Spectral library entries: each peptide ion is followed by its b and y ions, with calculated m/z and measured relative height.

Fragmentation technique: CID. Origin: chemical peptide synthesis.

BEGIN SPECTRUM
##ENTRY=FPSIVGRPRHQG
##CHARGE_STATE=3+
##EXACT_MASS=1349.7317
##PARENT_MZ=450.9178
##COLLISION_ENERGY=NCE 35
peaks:
{171.082, 4} y3++
{204.098, 7} y2
{245.128, 170} b2
{249.133, 4} y4++
{297.659, 2} y5++
{332.160, 17} b3
{341.157, 16} y3
{379.221, 16} b7++
{404.220, 60} y7++
{445.245, 89} b4
{453.754, 17} y8++
{497.258, 3} y4
{505.798, 8} b9++
{510.297, 145} y9++
{553.812, 999} y10++
{574.328, 27} b10++
{594.311, 29} y5
{602.339, 587} y11++
{638.357, 12} b11++
{750.412, 1} y6
{757.436, 1} b7
{1010.589, 1} b9
END SPECTRUM

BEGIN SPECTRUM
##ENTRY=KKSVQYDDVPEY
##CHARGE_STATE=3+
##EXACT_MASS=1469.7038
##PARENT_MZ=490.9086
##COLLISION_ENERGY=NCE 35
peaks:
{182.081, 117} y1
{222.152, 1} b4++
{257.197, 1} b2
{286.182, 1} b5++
{311.124, 7} y2
{344.229, 3} b3
{367.713, 1} b6++
{408.177, 93} y3
{425.227, 1} b7++
{443.298, 1} b4
{482.740, 19} b8++
{507.245, 1} y4
{532.275, 123} b9++
{571.356, 1} b5
{580.801, 60} b10++
{645.322, 999} b11++
{734.420, 1} b6
{737.299, 1} y6
{849.446, 1} b7
{900.362, 1} y7
{964.473, 1} b8
{1028.421, 1} y8
{1063.542, 1} b9
END SPECTRUM

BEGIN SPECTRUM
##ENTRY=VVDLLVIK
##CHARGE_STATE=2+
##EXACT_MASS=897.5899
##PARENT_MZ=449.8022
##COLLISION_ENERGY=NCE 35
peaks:
{147.113, 19} y1
{199.144, 389} b2
{260.197, 45} y2
{293.220, 2} y5++
{314.171, 52} b3
{350.734, 3} y6++
{359.265, 69} y3
{400.268, 16} y7++
{427.255, 46} b4
{472.349, 49} y4
{540.339, 47} b5
{585.433, 69} y5
{639.408, 53} b6
{700.460, 999} y6
{752.492, 36} b7
{799.529, 52} y7
END SPECTRUM

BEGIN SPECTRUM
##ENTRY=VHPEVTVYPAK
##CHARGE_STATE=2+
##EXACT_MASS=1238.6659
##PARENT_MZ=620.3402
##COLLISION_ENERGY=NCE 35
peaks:
{218.150, 2} y2
{237.135, 318} b2
{289.171, 1} y5++
{315.203, 28} y3
{332.177, 1} b6++
{334.187, 2} b3
{381.711, 1} b7++
{389.229, 1} y7++
{453.750, 1} y8++
{463.230, 5} b4
{463.243, 5} b8++
{478.266, 20} y4
{502.277, 43} y9++
{562.298, 25} b5
{570.806, 57} y10++
{577.334, 8} y5
{663.346, 3} b6
{678.382, 16} y6
{762.414, 10} b7
{777.451, 16} y7
{906.493, 11} y8
{925.478, 26} b8
{1003.546, 999} y9
{1022.531, 1} b9
{1093.568, 7} b10
{1140.605, 1} y10
END SPECTRUM